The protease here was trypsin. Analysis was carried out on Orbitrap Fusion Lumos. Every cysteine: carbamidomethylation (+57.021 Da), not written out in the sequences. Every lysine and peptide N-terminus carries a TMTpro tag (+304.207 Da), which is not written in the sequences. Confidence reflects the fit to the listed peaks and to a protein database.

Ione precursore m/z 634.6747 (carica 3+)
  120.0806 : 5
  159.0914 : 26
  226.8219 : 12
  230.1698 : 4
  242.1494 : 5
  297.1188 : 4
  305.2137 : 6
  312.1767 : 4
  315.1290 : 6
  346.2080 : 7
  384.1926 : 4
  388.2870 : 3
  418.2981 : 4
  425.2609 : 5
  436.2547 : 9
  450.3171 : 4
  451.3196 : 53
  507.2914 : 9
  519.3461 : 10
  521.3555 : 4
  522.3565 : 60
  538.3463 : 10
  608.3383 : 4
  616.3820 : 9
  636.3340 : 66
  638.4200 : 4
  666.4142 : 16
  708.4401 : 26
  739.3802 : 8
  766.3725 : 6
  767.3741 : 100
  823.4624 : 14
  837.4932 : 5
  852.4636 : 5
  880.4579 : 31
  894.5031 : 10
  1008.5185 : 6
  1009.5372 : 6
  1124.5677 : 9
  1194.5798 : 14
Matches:
* MAEMIQADWAK (high, 99%)
Elemental formula: C72[13C]14H138N16[15N]4O23S2
Calculated mass: 1901.0036 Da
Mass error: -0.7 ppm
Explained intensity: 78%
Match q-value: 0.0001
Peak annotations:
  120.0806 : 5 ?
  159.0914 : 26 imm. W
  226.8219 : 12 ?
  230.1698 : 4 ?
  242.1494 : 5 int IQ
  297.1188 : 4 ?
  305.2137 : 6 whole tag
  312.1767 : 4 ?
  315.1290 : 6 int QAD
  346.2080 : 7 y3-NH3^2
  384.1926 : 4 ?
  388.2870 : 3 ?
  418.2981 : 4 ?
  425.2609 : 5 ?
  436.2547 : 9 b1
  450.3171 : 4 ?
  451.3196 : 53 y1
  507.2914 : 9 b2
  519.3461 : 10 ?
  521.3555 : 4 ?
  522.3565 : 60 y2
  538.3463 : 10 ?
  608.3383 : 4 a3
  616.3820 : 9 ?
  636.3340 : 66 b3
  638.4200 : 4 ?
  666.4142 : 16 ?
  708.4401 : 26 y3
  739.3802 : 8 a4
  766.3725 : 6 ?
  767.3741 : 100 b4
  823.4624 : 14 y4
  837.4932 : 5 ?
  852.4636 : 5 a5
  880.4579 : 31 b5
  894.5031 : 10 y5
  1008.5185 : 6 b6
  1009.5372 : 6 ?
  1124.5677 : 9 ?
  1194.5798 : 14 b8
Likely also present: ITFIDGDEGILLHR, 3+, precursor 635.02. Ions: 312.1767 [y2] | 425.2609 [y3] | 519.3461 [b2] | 538.3463 [y4] | 666.4142 [b3] | 837.4932 [y7] | 1009.5372 [y9] | 1124.5677 [y10]